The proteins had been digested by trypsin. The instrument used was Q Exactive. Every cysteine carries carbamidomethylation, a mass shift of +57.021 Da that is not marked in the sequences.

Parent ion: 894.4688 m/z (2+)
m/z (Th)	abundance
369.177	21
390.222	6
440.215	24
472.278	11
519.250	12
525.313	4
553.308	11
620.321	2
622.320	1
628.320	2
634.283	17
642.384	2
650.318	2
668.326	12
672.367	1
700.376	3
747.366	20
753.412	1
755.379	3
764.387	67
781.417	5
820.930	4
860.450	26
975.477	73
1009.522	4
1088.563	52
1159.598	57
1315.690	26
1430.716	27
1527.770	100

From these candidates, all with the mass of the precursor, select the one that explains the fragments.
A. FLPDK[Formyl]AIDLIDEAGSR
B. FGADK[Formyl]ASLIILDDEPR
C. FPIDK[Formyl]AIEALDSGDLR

Best fit: A
Number of matched b and y ions: 12 for A, 1 for B and 7 for C.

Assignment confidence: 0.90
Peak identities: 369.177 is int. PDK[Formyl], 440.215 is int. PDK[Formyl]A, 519.250 is y5, 634.283 is y6, 668.326 is int. PDK[Formyl]AID, 747.366 is y7, 755.379 is b14-NH3²⁺, 764.387 is y14²⁺, 820.930 is y15²⁺, 860.450 is y8, 975.477 is y9, 1088.563 is y10, 1159.598 is y11, 1315.690 is y12, 1430.716 is y13, 1527.770 is y14